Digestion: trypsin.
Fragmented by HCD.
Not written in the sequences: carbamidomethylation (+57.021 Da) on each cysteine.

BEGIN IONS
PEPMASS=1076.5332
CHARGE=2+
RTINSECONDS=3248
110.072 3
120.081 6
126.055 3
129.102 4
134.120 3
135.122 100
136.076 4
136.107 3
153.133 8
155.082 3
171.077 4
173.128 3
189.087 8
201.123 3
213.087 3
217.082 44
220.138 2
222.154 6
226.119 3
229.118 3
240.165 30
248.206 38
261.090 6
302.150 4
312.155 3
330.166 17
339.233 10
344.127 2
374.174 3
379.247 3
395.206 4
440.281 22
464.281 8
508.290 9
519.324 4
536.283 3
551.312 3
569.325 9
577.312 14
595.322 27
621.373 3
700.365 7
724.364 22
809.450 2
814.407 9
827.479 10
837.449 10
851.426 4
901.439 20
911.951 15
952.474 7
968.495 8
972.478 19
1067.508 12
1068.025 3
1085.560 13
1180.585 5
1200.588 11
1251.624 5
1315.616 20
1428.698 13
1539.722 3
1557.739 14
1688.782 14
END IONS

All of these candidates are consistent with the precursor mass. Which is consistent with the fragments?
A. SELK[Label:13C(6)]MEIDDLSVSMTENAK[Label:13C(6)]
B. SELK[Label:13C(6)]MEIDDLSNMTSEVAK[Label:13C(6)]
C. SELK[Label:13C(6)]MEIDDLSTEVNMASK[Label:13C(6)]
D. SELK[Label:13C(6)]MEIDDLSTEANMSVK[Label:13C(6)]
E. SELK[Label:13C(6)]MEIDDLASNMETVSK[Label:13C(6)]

Answer: E
Count the b and y ions that match: 19 for A, 19 for B, 20 for C, 20 for D and 27 for E.

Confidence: 0.99
Annotation: y1-H2O 135.122; b2 217.082; internal LK[Label:13C(6)] 248.206; y2 240.165; b5 595.322; b6 724.364; y4 440.281; y12 1315.616; y8 901.439; y9 972.478; b3 330.166; y16^2 911.951; y14 1557.739; y15 1688.782; b5-H2O 577.312; y13 1428.698; y10 1085.560; b9 1067.508; y11 1200.588; y3 339.233; b7 837.449; internal ELK[Label:13C(6)]M 508.290; y5 569.325; y7 814.407; y17^2 968.495; b4 464.281; y1 153.133; a2 189.087; y6 700.365; b8 952.474; internal ME 261.090; y2-H2O 222.154; b10 1180.585; b11 1251.624; internal K[Label:13C(6)]ME 395.206; b3-H2O 312.155; y1-NH3 136.107; precursor-NH3^2 1068.025; internal LK[Label:13C(6)]M 379.247; internal MEI 374.174; internal TV 201.123; y14-H2O 1539.722; internal ID 229.118; internal TV-CO 173.128; y5-H2O 551.312; a7 809.450